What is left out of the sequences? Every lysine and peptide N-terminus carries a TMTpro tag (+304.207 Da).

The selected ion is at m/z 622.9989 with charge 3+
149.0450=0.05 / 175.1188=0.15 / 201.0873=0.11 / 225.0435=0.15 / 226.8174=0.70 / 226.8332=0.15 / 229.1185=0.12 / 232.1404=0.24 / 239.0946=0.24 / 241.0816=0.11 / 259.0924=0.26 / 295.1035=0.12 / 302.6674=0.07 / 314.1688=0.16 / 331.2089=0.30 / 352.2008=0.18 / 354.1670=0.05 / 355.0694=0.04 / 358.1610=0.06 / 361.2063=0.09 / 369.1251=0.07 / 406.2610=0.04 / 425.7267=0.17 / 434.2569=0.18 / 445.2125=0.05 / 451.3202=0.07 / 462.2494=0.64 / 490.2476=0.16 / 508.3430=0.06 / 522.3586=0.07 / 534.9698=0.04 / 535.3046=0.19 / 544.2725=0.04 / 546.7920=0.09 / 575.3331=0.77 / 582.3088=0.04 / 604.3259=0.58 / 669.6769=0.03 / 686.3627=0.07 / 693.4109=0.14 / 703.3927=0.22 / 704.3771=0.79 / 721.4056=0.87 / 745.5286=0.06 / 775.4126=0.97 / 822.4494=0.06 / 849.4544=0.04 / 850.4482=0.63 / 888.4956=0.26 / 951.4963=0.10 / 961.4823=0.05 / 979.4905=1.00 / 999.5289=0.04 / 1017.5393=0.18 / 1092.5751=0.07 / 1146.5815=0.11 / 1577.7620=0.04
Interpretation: ETSVEELAELMVGR (0.99)
PTMs: only the fixed ones
Chemical formula: C73[13C]7H136N18[15N]2O28S
Backbone bonds with an ion: 12 of 13
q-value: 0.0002
Source protein: Sugar ABC transporter, ATP-binding protein (rbsA, Q6MQM1)
Organism: Bdellovibrio bacteriovorus
Measured neutral mass: 1865.975 Da
Fragment matches: 175.1188 is y1, 201.0873 is int. AE, 229.1185 is int. VE, 232.1404 is y2, 241.0816 is int. EE-H2O, 259.0924 is int. EE, 314.1688 is int. ELA, 331.2089 is y3, 358.1610 is int. VEE, 406.2610 is a1, 434.2569 is b1, 445.2125 is int. AELM, 462.2494 is y4, 535.3046 is b2, 575.3331 is y5, 604.3259 is b3-H2O, 686.3627 is y6-H2O, 693.4109 is a4, 703.3927 is b4-H2O, 704.3771 is y6, 721.4056 is b4, 775.4126 is y7, 822.4494 is a5, 850.4482 is b5, 888.4956 is y8, 951.4963 is a6, 961.4823 is b6-H2O, 979.4905 is b6, 999.5289 is y9-H2O, 1017.5393 is y9, 1092.5751 is b7, 1146.5815 is y10

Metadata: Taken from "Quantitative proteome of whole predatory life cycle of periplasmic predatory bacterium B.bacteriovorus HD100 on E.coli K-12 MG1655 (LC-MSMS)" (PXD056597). Sample species: Bdellovibrio bacteriovorus HD100. The sample: strain: HD100 and K-12 MG1655; material: cell pellet; genotype: wild type; medium: Ca/HEPES buffer. Enzyme used for proteolysis: trypsin. The measurements were made on Orbitrap Fusion Lumos.